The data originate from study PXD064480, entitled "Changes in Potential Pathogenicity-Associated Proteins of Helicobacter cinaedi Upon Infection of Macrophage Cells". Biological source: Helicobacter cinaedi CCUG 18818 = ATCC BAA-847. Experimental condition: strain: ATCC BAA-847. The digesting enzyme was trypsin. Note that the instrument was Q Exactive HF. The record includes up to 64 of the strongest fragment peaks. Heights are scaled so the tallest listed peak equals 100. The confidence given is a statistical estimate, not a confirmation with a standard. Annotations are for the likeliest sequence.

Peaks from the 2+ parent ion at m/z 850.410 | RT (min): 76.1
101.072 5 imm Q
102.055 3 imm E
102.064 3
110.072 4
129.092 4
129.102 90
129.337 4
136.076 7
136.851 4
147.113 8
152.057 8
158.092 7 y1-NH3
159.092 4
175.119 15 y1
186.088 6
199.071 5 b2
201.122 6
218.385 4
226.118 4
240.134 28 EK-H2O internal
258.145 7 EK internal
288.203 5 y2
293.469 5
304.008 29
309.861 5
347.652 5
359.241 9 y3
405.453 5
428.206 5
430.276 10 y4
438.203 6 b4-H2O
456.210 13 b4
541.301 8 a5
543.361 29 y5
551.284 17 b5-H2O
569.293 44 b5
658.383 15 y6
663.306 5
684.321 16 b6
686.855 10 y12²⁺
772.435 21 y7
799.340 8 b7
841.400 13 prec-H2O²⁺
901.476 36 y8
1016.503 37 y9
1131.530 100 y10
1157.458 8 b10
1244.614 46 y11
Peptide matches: {"(-17.03)-QSEKIDDENDLAAIR": "high, 99%"}
PTMs: cyclisation to pyroglutamate on the N-terminus; Calculated mass: 1698.8061 Da; Protein match: Multifunctional fusion protein (rpoB, A0ABN0B7Z4); Position in protein: 364-378; Protein's organism: Helicobacter cinaedi; Precursor neutral mass: 1698.805 Da